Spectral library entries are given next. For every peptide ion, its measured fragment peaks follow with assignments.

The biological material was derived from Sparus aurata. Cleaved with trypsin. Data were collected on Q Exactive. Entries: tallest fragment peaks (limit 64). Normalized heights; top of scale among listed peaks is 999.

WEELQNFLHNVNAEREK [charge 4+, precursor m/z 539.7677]
155.081 195
159.091 834 imm(W)
170.059 999
171.112 291
173.128 446
175.118 294
197.128 256
199.107 187
201.122 248
213.086 115
215.138 270
216.101 381
226.117 260
231.096 309
234.122 146
241.080 156
242.148 146
243.133 108
251.149 155
252.108 118
256.128 114
258.143 108 y2-H2O
259.091 159
262.084 180
271.106 195
299.101 272
316.128 127 b2
327.165 150
332.191 130
400.148 109
428.143 173
432.255 104 y3
446.233 238
488.755 115
489.261 382
492.254 128
548.776 501 y9++
559.317 237
561.297 104 y4
593.363 112
605.316 292 y10++
632.333 228 y5
639.321 368
664.338 120
678.849 174 y11++
690.356 238
706.447 160
727.358 156 y12-NH3++
735.871 380 y12++
746.375 353 y6
752.406 265
782.875 159
791.389 348 y13-NH3++
819.401 130
819.528 268
823.442 208
845.441 225 y7
878.444 105
879.451 146
880.462 568
942.459 104 y8-NH3
948.441 140
959.485 477 y8
1096.544 221 y9
Match confidence: 99%

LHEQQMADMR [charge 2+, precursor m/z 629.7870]
101.071 36 imm(Q)
102.055 24 imm(E)
104.053 34 imm(M)
110.071 390 imm(H)
112.087 19 imm(R-NH3)
115.086 18
129.102 65
130.086 36
138.065 42
147.112 45
158.091 33 y1-NH3
166.060 363
173.055 29
174.068 20
175.118 141 y1
178.133 82
207.159 17
212.102 33
216.096 17
223.154 252 a2
234.122 283
239.112 47 HE-CO internal
240.096 30
244.164 20
249.097 32 HE-H2O internal
251.149 851 b2
267.106 123 HE internal
289.131 41 y2-NH3
295.102 23
306.157 999 y2
362.180 34 b3-H2O
368.154 41 EQQ-H2O internal
377.154 37 HEQ-H2O internal
380.190 231 b3
386.165 18 EQQ internal
395.165 31 HEQ internal
397.217 17
421.183 39 y3
485.751 59
492.220 58 y4
508.248 41 b4
523.221 21 HEQQ internal
545.273 19
555.231 24
564.728 32 y9-NH3++
573.241 440 y9++
578.231 19
612.265 42
621.271 19 p-NH3++
623.260 88 y5
636.306 34 b5
733.309 23 y6-H2O
734.288 33 y6-NH3
751.318 112 y6
767.347 21 b6
840.325 88
861.363 33 y7-H2O
862.350 80 y7-NH3
879.375 280 y7
953.404 54 b8
970.494 25
990.406 61 y8-H2O
1008.417 697 y8
1145.476 17 y9
Match confidence: 99%